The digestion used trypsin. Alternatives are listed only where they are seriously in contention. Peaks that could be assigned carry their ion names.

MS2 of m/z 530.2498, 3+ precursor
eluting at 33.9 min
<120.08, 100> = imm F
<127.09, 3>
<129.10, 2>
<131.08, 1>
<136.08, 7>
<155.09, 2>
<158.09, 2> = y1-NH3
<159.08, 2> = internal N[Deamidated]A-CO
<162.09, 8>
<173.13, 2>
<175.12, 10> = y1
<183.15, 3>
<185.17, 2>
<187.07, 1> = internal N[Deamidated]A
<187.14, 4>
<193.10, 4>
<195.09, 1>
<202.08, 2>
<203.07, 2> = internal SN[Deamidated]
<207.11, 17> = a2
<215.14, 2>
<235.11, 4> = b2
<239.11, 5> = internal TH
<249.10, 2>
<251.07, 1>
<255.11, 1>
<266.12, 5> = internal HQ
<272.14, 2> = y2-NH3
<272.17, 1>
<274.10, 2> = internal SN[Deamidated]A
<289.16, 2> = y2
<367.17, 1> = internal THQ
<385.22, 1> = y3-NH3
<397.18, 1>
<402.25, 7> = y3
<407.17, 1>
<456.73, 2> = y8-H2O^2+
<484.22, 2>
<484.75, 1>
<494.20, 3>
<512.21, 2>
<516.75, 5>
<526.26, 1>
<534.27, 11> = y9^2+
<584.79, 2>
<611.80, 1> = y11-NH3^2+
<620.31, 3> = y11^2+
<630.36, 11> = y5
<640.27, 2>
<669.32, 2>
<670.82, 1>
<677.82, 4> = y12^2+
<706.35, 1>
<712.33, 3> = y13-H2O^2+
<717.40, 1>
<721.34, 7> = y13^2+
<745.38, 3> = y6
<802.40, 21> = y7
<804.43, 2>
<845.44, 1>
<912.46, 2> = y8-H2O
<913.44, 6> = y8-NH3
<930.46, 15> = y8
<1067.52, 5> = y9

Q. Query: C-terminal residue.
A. Arginine (R)

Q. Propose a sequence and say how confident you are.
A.
#1 FSN[Deamidated]ATHQGDVELNR: 99%

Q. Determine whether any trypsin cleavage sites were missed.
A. No.

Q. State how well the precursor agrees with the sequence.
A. Taking 530.2499 as the calculated m/z, the error equals -0.1 ppm.

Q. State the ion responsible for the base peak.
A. Ion: imm F. m/z: 120.08. Corresponds to the immonium ion of phenylalanine.

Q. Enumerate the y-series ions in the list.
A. y1, y2, y3, y5, y6, y7, y8, y9, y11, y12 and y13.